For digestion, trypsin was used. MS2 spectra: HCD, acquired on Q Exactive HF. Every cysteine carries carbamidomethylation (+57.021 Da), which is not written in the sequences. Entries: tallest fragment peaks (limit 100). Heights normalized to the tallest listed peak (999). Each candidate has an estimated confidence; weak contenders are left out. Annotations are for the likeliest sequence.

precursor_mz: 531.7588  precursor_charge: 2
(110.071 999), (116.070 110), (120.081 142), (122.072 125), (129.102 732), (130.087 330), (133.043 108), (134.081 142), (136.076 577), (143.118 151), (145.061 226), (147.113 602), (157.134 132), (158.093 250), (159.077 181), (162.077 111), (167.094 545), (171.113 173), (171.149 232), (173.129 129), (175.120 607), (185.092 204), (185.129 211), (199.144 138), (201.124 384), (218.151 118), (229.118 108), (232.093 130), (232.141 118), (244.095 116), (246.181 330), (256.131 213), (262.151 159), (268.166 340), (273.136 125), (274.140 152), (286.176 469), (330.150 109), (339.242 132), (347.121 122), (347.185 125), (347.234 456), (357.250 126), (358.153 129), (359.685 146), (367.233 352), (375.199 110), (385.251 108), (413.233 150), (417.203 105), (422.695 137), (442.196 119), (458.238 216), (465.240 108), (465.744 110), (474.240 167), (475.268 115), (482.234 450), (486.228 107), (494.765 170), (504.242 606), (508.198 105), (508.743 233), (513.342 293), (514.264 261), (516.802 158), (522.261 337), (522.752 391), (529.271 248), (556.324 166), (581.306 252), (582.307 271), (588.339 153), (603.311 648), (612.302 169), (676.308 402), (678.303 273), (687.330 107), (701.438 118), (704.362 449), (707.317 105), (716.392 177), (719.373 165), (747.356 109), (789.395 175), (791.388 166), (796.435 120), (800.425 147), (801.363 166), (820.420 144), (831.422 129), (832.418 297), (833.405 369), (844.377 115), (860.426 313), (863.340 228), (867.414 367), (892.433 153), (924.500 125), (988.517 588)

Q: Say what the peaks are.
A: 175.12 (y1 +R); 375.20 (y3 +AE); 504.24 (y4 +E); 603.31 (y5 +V); 716.39 (y6 +L); 831.42 (y7 +D); 145.06 (b2 +SG); 232.09 (b3 +S); 347.12 (b4 +D); 158.09 (y1-17); 486.23 (y4-18); 442.20 (b5-18); 522.75 (precursor-18^2+)

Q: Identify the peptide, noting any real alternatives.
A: SGSDLVEAER
Confidence: 0.99